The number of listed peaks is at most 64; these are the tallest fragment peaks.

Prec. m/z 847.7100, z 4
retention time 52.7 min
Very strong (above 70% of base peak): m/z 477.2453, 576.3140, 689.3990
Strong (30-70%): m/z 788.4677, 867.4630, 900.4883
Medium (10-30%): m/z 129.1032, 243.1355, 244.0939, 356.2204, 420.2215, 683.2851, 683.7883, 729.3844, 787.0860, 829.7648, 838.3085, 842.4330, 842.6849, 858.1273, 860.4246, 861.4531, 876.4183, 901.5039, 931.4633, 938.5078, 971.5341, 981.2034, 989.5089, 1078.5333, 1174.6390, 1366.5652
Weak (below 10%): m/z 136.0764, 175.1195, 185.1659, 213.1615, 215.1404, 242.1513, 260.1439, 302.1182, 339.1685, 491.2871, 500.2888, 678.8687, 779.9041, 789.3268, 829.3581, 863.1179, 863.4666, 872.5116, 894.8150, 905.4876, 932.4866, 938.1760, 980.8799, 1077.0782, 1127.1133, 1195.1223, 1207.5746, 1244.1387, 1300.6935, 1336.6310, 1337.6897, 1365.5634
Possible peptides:
* STMKPVQKVLEDSDLKKSDIDEIVLVGGSTR (prob. 0.90)
Modifications: none
Molecular formula: C145H251N39O51S
Cleavages seen: 12 of 30
Protein match: Endoplasmic reticulum chaperone BiP (HSPA5, P11021)
Position in protein: 337-367
Stretches of unproven order: S1-K4, P5-K8, L10-D12, S13-D14, L15-E22, G28-T30
Peaks accounted for:
* 175.1195 = y1
* 420.2215 = y4
* 477.2453 = y5
* 576.3140 = y6
* 689.3990 = y7
* 788.4677 = y8
* 1195.1223 = y22++
* 980.8799 = y27+++
* 900.4883 = b8
* 500.2888 = b9++
* 678.8687 = b12++
* 779.9041 = b14++
* 1244.1387 = b22++
* 829.7648 = b22+++
* 1300.6935 = b23++
* 867.4630 = b23+++
* 938.1760 = b25+++
* 302.1182 = b3-H2O
* 491.2871 = b9-H2O++
* 872.5116 = a8
* 185.1659 = int(VL-CO)
* 213.1615 = int(VL)
* 215.1404 = int(LE-CO)
* 243.1355 = int(LE)
* 260.1439 = int(MK)
* 938.5078 = b25+++ M+1

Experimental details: Source organism: Homo sapiens. Protease: trypsin. Fragmentation mode: HCD.